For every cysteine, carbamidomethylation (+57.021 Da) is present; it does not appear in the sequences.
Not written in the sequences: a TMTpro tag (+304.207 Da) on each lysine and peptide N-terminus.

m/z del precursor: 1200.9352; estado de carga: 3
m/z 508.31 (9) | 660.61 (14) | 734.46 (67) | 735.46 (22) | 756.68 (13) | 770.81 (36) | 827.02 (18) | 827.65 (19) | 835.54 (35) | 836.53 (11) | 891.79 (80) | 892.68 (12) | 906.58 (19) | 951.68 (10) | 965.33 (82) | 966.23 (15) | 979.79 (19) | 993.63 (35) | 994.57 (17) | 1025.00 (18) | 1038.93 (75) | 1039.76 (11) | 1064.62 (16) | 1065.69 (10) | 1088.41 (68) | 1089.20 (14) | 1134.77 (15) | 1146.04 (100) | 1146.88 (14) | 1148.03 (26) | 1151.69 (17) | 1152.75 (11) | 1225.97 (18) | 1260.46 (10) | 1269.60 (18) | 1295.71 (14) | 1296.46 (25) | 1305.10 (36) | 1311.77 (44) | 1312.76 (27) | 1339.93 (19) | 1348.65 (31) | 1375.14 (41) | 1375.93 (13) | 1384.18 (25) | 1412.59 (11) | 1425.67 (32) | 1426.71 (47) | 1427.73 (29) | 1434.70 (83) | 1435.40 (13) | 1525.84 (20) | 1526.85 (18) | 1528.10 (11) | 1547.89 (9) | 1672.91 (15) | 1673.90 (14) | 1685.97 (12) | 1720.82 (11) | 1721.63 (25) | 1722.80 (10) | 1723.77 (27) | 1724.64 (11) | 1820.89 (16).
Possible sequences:
#1 LEKPNEGYLEFFVDCSASATPEFEGR, probability 99%
Chemical formula: C149[13C]14H244N34[15N]4O51S
Calculated monoisotopic mass: 3599.7739 Da
Error: +2.7 ppm
Explained intensity: 71%
Backbone bonds with an ion: 17 of 25
Protein match: Exosome complex component RRP42 (EXOSC7, Q15024)
Measured neutral mass: 3599.784 Da
Residues whose order the peaks leave open: L1-E2, P4-E6, G7-Y8, P21-E22, F23-R26
Labelled peaks: b14++ at 1146.04, b20++ at 1434.70, b11++ at 965.33, b10++ at 891.79, b12++ at 1038.93, b13++ at 1088.41, y6 at 734.46, y13 at 1426.71, y12 or y23++ at 1311.77, b17++ at 1305.10, b8++ at 770.81, y7 at 835.54, y9 at 993.63, b18++ at 1348.65, y13 iso1 at 1427.73, b19++ at 1384.18, y6 iso1 at 735.46, y14 at 1525.84, y8 at 906.58, b3 at 979.79, b9++ at 827.02, b16++ at 1269.60, y14 iso1 at 1526.85, b15++ at 1225.97, y9 iso1 at 994.57, y11 at 1151.69, y10 at 1064.62, y15 at 1672.91, b6++ at 660.61, y15 iso1 at 1673.90, y11 iso1 at 1152.75, y24++ at 1528.10, y7 iso1 at 836.53, y10 iso1 at 1065.69, b16-H2O++ at 1260.46, y4 at 508.31

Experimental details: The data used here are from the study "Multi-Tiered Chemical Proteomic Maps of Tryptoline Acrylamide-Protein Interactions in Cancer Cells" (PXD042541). Taxonomy: Homo sapiens. Experimental condition: strain: Ramos; material: cells. Digestion protease: trypsin. Fragmentation was carried out by CID. The fragment scans are low resolution (about ±0.5 m/z).